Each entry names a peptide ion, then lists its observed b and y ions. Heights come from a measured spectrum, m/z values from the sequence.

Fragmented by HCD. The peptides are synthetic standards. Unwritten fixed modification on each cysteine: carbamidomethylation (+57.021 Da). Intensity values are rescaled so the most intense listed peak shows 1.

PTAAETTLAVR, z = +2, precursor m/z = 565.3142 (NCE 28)
175.119|0.090 y1+;
199.108|0.505 b2+;
270.145|0.254 b3+;
274.187|0.046 y2+;
341.182|0.219 b4+;
345.224|0.094 y3+;
395.227|0.003 y7++;
430.745|0.009 y8++;
458.309|0.079 y4+;
466.264|0.005 y9++;
470.225|0.144 b5+;
516.788|0.034 y10++;
559.356|0.192 y5+;
571.272|0.036 b6+;
660.404|0.461 y6+;
672.320|0.011 b7+;
785.404|0.012 b8+;
789.446|0.466 y7+;
856.441|0.013 b9+;
860.484|0.519 y8+;
931.521|1.000 y9+;
955.509|0.008 b10+;
1032.568|0.478 y10+

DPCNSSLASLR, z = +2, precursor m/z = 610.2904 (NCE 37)
175.119|0.311 y1+;
213.087|0.206 b2+;
288.203|0.085 y2+;
373.118|0.326 b3+;
375.235|0.238 y3+;
446.272|0.503 y4+;
487.161|0.026 b4+;
552.777|0.128 y10++;
559.356|0.326 y5+;
646.388|0.521 y6+;
733.420|0.747 y7+;
847.463|1.000 y8+;
1007.494|0.656 y9+

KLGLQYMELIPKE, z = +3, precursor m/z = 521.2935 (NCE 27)
148.060|0.038 y1+;
187.108|0.011 y3++;
242.186|0.017 b2+;
243.650|0.025 y4++;
270.679|0.038 b5++;
276.155|0.070 y2+;
299.208|0.007 b3+;
300.192|0.012 y5++;
352.211|0.041 b6++;
364.713|0.008 y6++;
373.208|1.000 y3+;
412.292|0.048 b4+;
417.731|0.017 b7++;
430.233|0.032 y7++;
482.252|0.047 b8++;
486.292|0.202 y4+;
511.765|0.013 y8++;
538.794|0.019 b9++;
540.350|0.199 b5+;
575.794|0.002 y9++;
595.336|0.005 b10++;
599.376|0.170 y5+;
703.414|0.331 b6+;
728.419|0.214 y6+;
834.454|0.078 b7+;
859.459|0.047 y7+;
963.497|0.096 b8+;
1022.523|0.016 y8+;
1076.581|0.079 b9+;
1189.665|0.007 b10+

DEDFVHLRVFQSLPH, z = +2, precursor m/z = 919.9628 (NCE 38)
156.077|1.000 y1+;
245.077|0.129 b2+;
253.130|0.958 y2+;
360.104|0.328 b3+;
366.214|0.011 y3+;
506.746|0.093 b8++;
507.172|0.087 b4+;
556.280|0.043 b9++;
606.241|0.035 b5+;
629.814|0.036 b10++;
693.844|0.100 b11++;
737.360|0.067 b12++;
743.299|0.131 b6+;
856.384|0.058 b7+;
983.542|0.031 y8+;
1012.485|0.053 b8+;
1096.626|0.069 y9+;
1111.553|0.022 b9+;
1233.685|0.073 y10+;
1258.621|0.045 b10+;
1332.754|0.017 y11+;
1386.680|0.042 b11+;
1473.712|0.099 b12+;
1586.796|0.053 b13+